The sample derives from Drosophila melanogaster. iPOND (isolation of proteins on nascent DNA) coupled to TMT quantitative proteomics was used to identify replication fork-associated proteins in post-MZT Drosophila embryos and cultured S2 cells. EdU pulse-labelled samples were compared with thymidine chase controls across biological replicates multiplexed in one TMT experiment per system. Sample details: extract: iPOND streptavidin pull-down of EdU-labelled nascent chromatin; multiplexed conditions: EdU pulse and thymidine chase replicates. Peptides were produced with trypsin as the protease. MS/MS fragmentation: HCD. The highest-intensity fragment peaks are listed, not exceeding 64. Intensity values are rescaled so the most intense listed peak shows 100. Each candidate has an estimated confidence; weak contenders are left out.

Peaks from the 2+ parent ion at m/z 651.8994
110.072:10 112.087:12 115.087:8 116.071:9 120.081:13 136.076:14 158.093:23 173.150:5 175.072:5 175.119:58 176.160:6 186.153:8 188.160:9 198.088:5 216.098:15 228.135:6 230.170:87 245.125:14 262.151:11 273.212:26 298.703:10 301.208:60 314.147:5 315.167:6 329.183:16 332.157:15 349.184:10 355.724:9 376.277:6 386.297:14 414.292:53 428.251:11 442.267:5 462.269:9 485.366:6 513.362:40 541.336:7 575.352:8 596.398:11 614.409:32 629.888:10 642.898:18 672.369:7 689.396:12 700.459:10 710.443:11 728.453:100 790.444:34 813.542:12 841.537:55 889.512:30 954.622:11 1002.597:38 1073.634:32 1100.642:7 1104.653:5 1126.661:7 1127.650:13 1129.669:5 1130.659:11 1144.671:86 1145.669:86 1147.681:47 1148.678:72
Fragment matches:
y1: 175.119
y2: 262.151
y3: 349.184
y4: 462.269
y5: 575.352
y6: 689.396
y7: 790.444
y8: 889.512
y9: 1002.597
b1: 301.208
b2: 414.292
b3: 513.362
b4: 614.409
b5: 728.453
b6: 841.537
b7: 954.622
y1-NH3: 158.093
y2-NH3: 245.125
y3-NH3: 332.157
y6-NH3: 672.369
b4-H2O: 596.398
b5-H2O: 710.443
a1: 273.212
a2: 386.297
a3: 485.366
a5: 700.459
a6: 813.542
prec-H2O^2: 642.898
internal-SS: 175.072
internal-TN-H2O: 198.088
internal-TN: 216.098
internal-NL: 228.135
internal-VTN: 315.167
internal-TNL: 329.183
internal-LVTN: 428.251
internal-TNLI: 442.267
immonium R-NH3: 112.087
intact tag: 230.170
Top hit: [+229.1629]-ALVTNLISSR, probability 99%
Mods: a TMT 6/10/11-plex tag on the N-terminus; Chemical formula: C54[13C]4H104N15[15N]O17; Monoisotopic mass: 1301.7870 Da; Precursor mass error: -2.1 ppm; Intensity explained: 64%; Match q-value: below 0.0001; Species: Drosophila melanogaster; Stretches of unproven order: none